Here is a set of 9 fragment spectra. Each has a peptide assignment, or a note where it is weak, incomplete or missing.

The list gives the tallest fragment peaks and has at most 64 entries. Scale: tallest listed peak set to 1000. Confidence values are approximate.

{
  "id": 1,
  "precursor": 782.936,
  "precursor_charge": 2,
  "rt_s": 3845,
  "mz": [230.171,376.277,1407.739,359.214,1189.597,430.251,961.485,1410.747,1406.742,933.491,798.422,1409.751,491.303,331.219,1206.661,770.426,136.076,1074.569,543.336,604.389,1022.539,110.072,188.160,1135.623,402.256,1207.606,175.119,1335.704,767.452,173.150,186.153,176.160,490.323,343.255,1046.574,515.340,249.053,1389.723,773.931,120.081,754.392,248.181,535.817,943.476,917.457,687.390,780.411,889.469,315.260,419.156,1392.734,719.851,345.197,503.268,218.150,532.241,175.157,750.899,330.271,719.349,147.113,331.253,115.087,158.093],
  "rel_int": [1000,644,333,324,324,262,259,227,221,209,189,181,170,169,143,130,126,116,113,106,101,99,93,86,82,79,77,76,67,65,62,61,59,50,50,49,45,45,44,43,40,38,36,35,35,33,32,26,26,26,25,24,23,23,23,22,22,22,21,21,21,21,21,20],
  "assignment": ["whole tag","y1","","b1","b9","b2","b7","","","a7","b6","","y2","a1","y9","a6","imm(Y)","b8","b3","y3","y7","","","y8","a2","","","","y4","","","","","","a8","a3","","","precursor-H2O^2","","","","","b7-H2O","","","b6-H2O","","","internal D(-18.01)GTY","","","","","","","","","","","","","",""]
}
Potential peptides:
1) (+229.16)-EAID(-18.01)GTYIDK(+229.16) (prob. 75%)
2) (+229.16)-EAIDGT(-18.01)YIDK(+229.16) (prob. 15%)
The site of the modification is ambiguous.

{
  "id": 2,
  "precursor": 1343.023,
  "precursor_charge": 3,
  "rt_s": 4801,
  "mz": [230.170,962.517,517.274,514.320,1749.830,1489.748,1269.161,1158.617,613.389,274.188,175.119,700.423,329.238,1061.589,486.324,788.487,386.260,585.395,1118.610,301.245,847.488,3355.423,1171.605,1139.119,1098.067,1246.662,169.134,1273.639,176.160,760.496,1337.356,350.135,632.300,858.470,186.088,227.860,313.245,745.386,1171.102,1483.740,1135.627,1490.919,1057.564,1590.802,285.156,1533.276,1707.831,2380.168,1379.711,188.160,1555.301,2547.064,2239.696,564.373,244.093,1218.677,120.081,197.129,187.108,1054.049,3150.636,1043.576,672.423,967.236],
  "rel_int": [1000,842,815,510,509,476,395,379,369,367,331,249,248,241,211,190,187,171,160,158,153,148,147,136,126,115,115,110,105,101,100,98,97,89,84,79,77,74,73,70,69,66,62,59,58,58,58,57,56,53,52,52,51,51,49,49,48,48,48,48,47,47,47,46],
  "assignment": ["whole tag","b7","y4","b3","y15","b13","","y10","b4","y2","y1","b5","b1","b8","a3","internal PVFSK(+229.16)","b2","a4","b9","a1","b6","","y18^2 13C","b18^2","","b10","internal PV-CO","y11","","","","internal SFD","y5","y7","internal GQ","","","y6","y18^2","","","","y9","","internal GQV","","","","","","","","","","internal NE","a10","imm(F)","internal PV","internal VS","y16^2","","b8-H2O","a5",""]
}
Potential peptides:
1) (+229.16)-VGQVSFDVGQAGDPVFSK(+229.16)PYSEDTAQLIDNEVR isolated at M+1 (prob. 99%)

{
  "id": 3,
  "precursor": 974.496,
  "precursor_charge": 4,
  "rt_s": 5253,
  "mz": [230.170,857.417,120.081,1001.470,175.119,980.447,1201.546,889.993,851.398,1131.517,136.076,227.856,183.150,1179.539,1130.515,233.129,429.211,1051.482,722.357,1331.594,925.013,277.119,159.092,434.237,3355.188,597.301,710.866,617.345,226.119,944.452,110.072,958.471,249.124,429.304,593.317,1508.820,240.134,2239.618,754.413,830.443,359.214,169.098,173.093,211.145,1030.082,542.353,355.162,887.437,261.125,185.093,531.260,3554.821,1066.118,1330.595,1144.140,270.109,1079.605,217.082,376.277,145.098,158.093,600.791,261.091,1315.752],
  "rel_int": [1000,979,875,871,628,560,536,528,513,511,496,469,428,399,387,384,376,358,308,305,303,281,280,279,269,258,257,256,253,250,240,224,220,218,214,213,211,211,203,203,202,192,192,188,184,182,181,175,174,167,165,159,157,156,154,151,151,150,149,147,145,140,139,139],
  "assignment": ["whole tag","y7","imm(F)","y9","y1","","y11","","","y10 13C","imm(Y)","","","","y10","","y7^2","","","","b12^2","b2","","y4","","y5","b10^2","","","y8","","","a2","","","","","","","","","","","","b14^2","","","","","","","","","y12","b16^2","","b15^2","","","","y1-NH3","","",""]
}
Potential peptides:
1) EFSEEEAQK(+229.16)LK(+229.16)APIVEMFEAEGSPYYSTAR (prob. 99%)

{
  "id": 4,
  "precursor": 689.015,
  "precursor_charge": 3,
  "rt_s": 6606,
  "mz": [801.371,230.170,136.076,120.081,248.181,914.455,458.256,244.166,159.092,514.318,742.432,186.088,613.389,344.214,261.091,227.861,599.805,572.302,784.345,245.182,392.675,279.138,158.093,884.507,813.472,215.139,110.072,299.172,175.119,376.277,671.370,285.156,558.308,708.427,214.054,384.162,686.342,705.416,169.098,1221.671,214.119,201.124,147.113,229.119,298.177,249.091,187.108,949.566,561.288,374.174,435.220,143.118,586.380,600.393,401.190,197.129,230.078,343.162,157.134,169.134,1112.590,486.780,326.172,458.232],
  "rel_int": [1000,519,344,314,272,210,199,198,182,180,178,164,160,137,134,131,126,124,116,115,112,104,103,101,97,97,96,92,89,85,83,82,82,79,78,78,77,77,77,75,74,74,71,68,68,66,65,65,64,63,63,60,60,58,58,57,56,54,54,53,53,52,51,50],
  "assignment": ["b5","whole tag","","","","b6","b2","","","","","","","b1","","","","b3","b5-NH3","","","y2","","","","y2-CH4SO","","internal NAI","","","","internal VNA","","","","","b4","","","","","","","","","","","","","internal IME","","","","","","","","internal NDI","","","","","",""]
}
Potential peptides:
1) (+229.16)-NNNNDIVNAIMELTM(+15.99)L isolated at M+1 (prob. 80%)
2) (+229.16)-NNNNDIVNAIM(+15.99)ELTML isolated at M+1 (prob. 10%)
The site of the modification is ambiguous.

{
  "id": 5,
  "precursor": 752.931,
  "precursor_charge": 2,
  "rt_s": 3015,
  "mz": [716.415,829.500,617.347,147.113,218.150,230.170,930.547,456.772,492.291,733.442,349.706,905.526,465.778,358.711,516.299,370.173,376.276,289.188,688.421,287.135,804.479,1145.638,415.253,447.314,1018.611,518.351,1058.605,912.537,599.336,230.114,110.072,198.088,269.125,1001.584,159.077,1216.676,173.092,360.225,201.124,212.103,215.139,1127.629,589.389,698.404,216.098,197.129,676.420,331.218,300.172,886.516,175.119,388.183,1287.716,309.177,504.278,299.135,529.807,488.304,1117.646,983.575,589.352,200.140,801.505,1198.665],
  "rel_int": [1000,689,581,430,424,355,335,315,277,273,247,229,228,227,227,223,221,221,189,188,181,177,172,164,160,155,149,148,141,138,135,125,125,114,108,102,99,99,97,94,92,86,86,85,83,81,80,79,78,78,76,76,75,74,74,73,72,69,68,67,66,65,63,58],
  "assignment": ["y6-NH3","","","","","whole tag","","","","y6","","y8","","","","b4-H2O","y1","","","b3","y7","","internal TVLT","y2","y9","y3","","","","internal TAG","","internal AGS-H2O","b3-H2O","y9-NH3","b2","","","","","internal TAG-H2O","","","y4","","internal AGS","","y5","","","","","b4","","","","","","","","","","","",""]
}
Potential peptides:
1) TGQTVLTAGSAAAK(+229.16) (prob. 99%)

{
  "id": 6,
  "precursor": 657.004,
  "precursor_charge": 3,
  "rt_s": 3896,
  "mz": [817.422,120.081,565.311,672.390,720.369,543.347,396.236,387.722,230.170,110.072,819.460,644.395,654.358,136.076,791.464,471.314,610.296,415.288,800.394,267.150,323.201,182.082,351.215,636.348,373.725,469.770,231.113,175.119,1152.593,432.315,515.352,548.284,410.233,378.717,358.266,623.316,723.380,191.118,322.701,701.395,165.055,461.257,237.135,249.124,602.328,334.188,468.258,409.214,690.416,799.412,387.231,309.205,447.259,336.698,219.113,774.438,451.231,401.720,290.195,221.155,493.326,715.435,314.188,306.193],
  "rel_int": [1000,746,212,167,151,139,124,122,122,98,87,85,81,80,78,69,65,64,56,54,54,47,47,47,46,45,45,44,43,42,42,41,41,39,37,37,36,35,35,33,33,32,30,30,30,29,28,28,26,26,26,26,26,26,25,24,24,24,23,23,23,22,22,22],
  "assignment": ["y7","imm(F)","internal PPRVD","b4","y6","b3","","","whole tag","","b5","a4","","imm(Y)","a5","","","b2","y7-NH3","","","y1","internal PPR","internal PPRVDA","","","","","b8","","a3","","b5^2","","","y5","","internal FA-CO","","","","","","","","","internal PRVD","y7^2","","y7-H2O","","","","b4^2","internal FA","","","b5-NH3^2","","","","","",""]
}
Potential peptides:
1) K(+229.16)GQEFFADPPRVDAY (prob. 90%)

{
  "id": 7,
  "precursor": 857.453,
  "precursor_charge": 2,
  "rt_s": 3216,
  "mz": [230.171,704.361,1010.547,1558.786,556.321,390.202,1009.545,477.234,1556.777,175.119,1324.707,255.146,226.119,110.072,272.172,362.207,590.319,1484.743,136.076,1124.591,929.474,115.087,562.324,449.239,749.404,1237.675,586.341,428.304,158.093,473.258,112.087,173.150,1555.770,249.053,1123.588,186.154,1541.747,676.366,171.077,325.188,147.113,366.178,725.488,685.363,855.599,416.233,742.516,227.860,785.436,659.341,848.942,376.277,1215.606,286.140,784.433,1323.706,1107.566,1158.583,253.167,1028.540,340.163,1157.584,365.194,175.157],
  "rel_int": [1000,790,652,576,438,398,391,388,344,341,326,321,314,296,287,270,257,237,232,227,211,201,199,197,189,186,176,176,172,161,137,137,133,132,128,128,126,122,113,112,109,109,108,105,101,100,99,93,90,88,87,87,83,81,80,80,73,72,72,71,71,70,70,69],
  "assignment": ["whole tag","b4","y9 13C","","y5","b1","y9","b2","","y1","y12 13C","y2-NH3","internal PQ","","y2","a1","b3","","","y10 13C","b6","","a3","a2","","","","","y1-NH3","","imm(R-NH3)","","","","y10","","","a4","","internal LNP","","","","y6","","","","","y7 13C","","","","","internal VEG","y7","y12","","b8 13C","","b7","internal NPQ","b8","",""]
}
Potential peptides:
1) (+229.16)-C(+57.02)SLNPQVEGVQPR isolated at M+1 (prob. 99%)

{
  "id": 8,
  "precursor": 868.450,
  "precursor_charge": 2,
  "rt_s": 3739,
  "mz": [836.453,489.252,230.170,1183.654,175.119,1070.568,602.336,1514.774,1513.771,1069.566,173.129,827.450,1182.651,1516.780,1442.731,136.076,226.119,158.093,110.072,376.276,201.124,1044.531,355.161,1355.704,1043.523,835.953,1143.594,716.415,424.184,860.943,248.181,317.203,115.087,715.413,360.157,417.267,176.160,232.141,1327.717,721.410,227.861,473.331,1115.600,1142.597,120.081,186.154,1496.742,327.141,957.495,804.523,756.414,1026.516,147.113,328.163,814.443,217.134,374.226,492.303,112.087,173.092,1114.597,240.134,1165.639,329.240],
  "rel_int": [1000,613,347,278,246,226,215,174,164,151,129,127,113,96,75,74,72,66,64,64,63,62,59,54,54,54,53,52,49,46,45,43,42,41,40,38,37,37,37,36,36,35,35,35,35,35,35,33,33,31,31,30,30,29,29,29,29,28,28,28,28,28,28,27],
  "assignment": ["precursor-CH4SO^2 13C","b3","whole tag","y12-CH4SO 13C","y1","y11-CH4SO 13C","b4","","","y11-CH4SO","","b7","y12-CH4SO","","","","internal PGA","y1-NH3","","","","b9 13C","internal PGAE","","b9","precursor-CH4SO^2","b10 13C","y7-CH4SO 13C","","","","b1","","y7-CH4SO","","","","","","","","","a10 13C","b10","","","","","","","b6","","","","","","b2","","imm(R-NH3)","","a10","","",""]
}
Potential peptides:
1) (+229.16)-SGDLPGAESVLASM(+15.99)R isolated at M+1 (prob. 99%)

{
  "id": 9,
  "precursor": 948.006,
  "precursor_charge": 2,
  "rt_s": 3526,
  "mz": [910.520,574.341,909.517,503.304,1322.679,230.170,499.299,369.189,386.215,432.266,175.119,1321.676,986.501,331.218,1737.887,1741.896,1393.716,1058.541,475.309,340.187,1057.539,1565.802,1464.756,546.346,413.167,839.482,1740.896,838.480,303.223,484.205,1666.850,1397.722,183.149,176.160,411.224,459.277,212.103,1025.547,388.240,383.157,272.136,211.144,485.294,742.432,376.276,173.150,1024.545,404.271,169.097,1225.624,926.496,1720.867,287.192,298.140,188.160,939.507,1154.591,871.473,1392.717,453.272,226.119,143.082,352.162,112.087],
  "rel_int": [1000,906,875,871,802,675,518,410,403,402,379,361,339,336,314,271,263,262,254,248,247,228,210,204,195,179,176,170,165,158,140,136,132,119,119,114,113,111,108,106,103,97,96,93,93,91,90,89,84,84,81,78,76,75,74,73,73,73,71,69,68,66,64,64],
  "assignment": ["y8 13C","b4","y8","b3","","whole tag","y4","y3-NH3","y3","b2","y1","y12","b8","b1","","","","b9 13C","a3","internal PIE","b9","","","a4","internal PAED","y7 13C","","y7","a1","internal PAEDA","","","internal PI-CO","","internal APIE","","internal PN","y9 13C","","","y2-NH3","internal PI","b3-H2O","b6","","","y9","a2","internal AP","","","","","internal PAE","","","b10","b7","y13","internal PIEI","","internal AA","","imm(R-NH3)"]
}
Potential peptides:
1) (+229.16)-TTAAPAEDAPIEIPNR (prob. 99%)

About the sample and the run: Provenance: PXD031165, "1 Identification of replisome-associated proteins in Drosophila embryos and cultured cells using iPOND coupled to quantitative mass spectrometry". Species: Drosophila melanogaster. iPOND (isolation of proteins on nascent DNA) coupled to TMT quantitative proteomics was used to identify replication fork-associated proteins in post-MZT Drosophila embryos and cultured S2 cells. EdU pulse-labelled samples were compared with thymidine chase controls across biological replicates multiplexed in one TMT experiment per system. Conditions of this sample: extract: iPOND streptavidin pull-down of EdU-labelled nascent chromatin; multiplexed conditions: EdU pulse and thymidine chase replicates. Peptides were generated by digestion with trypsin. Fragment ions were generated by HCD.